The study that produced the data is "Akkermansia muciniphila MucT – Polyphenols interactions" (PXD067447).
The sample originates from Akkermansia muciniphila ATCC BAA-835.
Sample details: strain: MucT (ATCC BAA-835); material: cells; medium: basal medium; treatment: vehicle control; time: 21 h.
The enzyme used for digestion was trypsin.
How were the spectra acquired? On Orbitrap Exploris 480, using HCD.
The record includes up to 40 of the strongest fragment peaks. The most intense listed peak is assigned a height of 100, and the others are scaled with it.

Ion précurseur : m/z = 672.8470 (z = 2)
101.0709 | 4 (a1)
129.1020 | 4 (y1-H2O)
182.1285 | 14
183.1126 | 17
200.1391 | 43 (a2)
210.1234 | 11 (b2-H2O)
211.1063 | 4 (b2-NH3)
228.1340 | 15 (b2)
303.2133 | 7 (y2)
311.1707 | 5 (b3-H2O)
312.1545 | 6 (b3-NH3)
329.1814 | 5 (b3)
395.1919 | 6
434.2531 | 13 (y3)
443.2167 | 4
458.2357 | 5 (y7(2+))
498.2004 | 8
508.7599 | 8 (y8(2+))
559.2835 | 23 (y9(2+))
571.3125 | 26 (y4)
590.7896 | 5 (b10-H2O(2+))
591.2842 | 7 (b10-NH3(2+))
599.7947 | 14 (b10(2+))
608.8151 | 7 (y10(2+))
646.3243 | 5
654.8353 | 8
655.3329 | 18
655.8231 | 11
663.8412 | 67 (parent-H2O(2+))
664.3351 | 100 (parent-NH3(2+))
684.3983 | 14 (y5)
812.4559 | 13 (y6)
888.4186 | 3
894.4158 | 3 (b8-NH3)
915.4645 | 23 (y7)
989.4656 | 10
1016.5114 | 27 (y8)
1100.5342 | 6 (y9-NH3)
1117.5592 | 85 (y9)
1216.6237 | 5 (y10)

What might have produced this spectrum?
QVTTCQLHMRK (99%)

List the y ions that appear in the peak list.
y2, y3, y4, y5, y6, y7, y8, y9 and y10.